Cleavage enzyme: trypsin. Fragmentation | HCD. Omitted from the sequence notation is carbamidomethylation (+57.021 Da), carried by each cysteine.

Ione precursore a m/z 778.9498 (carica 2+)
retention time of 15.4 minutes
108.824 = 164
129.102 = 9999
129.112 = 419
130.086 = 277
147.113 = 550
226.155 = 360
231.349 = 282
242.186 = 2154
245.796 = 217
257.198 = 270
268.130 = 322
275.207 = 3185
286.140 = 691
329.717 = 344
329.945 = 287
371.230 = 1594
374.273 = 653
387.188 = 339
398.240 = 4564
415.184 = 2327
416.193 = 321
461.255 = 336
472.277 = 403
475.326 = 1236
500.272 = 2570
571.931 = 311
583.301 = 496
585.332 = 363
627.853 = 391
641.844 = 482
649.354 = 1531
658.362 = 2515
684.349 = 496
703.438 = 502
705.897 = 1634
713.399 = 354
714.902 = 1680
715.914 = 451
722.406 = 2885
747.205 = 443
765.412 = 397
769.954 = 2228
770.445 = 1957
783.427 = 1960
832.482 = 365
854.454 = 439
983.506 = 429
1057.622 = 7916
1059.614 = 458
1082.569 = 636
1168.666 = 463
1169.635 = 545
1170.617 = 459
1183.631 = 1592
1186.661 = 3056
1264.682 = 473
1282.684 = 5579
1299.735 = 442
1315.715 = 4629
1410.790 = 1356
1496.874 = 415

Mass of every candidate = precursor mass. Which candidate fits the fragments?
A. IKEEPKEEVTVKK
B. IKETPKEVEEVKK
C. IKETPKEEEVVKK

Best fit: A

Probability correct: 0.99
Fragment assignments:
* 129.10 = y(1)-18
* 130.09 = y(1)-17
* 147.11 = y(1)
* 226.16 = int. PK
* 242.19 = b(2)
* 257.20 = y(2)-18
* 275.21 = y(2)
* 371.23 = b(3)
* 374.27 = y(3)
* 387.19 = int. KEE
* 472.28 = y(8)-17(2+)
* 475.33 = y(4)
* 500.27 = b(4)
* 583.30 = b(10)-18(2+)
* 585.33 = y(10)-17(2+)
* 641.84 = b(11)(2+)
* 649.35 = y(11)-18(2+)
* 658.36 = y(11)(2+)
* 703.44 = y(6)
* 705.90 = b(12)(2+)
* 713.40 = y(12)-18(2+)
* 722.41 = y(12)(2+)
* 769.95 = precursor-18(2+)
* 770.45 = precursor-17(2+)
* 832.48 = y(7)
* 854.45 = b(7)
* 983.51 = b(8)
* 1057.62 = y(9)
* 1082.57 = b(9)
* 1168.67 = y(10)-18
* 1169.64 = y(10)-17
* 1183.63 = b(10)
* 1186.66 = y(10)
* 1264.68 = b(11)-18
* 1282.68 = b(11)
* 1315.72 = y(11)
* 1410.79 = b(12)